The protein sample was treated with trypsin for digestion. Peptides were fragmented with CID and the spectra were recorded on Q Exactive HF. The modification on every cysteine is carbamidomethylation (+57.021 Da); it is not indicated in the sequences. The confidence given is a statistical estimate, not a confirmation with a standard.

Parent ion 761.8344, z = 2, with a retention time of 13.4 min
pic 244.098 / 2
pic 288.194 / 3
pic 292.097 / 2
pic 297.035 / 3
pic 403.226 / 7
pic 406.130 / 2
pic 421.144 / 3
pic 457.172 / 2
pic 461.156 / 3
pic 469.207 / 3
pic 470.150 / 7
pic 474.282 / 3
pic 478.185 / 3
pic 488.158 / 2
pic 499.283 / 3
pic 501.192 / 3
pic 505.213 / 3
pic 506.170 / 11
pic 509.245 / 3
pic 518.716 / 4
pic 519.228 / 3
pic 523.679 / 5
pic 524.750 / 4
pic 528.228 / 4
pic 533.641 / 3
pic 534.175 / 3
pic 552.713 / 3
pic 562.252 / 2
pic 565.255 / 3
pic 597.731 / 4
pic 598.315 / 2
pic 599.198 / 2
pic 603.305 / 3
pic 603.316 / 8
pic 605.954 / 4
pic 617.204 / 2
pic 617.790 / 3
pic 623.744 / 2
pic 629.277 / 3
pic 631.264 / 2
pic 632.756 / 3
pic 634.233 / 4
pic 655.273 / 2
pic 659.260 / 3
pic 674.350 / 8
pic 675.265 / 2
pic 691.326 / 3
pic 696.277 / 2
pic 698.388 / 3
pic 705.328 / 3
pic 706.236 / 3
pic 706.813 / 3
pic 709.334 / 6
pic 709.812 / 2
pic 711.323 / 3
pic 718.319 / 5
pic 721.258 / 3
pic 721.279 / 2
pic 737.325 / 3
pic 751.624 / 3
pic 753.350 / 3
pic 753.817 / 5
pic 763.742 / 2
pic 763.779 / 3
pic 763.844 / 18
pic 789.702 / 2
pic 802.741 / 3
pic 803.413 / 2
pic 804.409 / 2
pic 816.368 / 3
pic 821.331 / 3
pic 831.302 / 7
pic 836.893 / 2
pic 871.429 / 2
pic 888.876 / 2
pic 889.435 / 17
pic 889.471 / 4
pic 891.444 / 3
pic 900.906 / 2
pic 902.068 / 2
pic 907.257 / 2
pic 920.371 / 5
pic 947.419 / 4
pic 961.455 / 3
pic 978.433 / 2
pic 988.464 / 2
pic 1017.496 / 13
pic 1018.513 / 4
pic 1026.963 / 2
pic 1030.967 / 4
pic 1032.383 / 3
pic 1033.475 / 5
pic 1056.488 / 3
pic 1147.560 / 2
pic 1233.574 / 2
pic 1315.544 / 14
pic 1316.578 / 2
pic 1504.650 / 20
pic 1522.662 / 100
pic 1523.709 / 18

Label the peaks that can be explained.
403.23 y3 +DLR, 603.31 y5 +EA, 674.35 y6 +A, 889.44 y8 +SQ, 1017.50 y9 +Q, 509.25 y9(2+), 1233.57 y11 +SE, 718.32 y13(2+) +N(+0.98)S, 506.17 b5, 634.23 b6 +Q, 721.26 b7 +S, 920.37 b9 +QA, 871.43 y8-H2O, 565.26 y10-NH3(2+), 709.81 y13-NH3(2+), 488.16 b5-H2O, 617.20 b6-NH3, 831.30 b8-H2O, 1032.38 b10-NH3, 1522.66 precursor

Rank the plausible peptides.
1. SN(+0.98)SSEQSQAEADLR | 95%

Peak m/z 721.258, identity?
m/z 721.258 represents b7, namely the first 7 residues (SNSSEQS), charge 1+.

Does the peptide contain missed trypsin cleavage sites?
Zero.

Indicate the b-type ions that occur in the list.
b5, b6, b7 and b9.